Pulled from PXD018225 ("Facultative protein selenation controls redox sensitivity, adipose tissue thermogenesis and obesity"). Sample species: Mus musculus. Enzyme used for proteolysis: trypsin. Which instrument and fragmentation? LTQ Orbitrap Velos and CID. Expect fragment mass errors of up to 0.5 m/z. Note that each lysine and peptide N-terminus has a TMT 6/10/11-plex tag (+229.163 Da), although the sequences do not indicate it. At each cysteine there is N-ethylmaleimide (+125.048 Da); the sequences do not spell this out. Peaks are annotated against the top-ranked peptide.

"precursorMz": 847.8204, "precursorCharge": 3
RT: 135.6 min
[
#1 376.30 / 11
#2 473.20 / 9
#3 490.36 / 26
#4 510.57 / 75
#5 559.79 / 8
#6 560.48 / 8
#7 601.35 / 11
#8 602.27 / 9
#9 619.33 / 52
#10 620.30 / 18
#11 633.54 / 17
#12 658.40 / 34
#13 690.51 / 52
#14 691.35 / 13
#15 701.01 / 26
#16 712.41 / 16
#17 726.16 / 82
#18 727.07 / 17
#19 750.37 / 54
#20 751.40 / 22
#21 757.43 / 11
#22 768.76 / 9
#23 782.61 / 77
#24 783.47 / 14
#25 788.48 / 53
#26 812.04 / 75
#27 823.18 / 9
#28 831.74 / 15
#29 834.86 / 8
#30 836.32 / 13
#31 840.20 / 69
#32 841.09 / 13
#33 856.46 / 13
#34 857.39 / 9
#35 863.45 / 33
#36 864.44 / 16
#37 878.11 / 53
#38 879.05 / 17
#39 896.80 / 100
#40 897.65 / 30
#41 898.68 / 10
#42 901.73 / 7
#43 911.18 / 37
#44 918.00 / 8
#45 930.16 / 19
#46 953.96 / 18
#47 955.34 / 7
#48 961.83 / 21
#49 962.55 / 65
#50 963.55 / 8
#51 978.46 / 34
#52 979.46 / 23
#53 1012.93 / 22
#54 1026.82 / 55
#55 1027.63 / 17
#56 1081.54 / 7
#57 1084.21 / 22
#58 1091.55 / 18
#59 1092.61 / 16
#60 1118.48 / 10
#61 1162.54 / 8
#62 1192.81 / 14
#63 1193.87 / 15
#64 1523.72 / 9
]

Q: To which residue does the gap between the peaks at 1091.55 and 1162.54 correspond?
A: The two peaks differ by 70.99; this matches alanine (A), residue mass 71.04.

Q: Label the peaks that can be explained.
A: 376.30 (y1 +K), 490.36 (y2 +N), 619.33 (y3 +E), 750.37 (y4 +M), 863.45 (y5 +L), 978.46 (y6 +D), 1091.55 (y7 +L), 1162.54 (y8 +A), 712.41 (y10^2+ +FN), 757.43 (b3 +LKG), 510.57 (b5^2+ +FD), 559.79 (b6^2+ +V), 633.54 (b7^2+ +F), 690.51 (b8^2+ +N), 726.16 (b9^2+ +A), 782.61 (b10^2+ +L), 840.20 (b11^2+ +D), 896.80 (b12^2+ +L), 1026.82 (b14^2+ +ME), 601.35 (y3-H2O), 620.30 (y3 iso1), 751.40 (y4 iso1), 864.44 (y5 iso1), 979.46 (y6 iso1)

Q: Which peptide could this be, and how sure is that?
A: LKGFDVFNALDLMENK - very strong

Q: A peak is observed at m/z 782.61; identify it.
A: m/z 782.61 is assigned as b10^2+, that is, the first 10 residues (LKGFDVFNAL), charge 2+.

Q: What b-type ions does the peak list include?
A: b3, b5, b6, b7, b8, b9, b10, b11, b12 and b14.

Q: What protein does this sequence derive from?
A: Glycylpeptide N-tetradecanoyltransferase 2 (Nmt2, O70311), residues 477 to 492.

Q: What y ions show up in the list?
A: y1, y2, y3, y4, y5, y6, y7, y8 and y10.